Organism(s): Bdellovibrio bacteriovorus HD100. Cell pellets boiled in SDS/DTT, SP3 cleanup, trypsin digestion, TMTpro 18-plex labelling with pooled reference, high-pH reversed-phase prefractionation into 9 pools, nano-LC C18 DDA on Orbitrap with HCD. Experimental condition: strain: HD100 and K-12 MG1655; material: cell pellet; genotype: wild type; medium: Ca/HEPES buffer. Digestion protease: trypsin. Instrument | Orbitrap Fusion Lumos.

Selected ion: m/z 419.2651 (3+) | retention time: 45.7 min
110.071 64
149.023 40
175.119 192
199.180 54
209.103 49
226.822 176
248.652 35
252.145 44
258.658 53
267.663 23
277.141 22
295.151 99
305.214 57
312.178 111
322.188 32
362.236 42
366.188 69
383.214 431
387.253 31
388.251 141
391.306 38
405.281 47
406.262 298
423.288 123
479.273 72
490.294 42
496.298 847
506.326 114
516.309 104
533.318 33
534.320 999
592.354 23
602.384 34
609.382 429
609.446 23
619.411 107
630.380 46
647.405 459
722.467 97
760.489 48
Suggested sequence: (tmtpro)-TQIIIAHR - 0.80; (tmtpro)-TQLIIAHR - 0.15
Leucine and isoleucine cannot be told apart here.
Precursor neutral mass: 1254.773 Da
Annotation (first sequence):
* 175.119 = y1
* 312.178 = y2
* 383.214 = y3
* 496.298 = y4
* 248.652 = y4^2
* 609.382 = y5
* 722.467 = y6
* 406.262 = b1
* 534.320 = b2
* 647.405 = b3
* 760.489 = b4
* 295.151 = y2-NH3
* 366.188 = y3-NH3
* 479.273 = y4-NH3
* 592.354 = y5-NH3
* 516.309 = b2-H2O
* 630.380 = b3-NH3
* 506.326 = a2
* 619.411 = a3
* 209.103 = int(AH)
* 322.188 = int(IAH)
* 110.071 = immonium H
* 305.214 = intact tag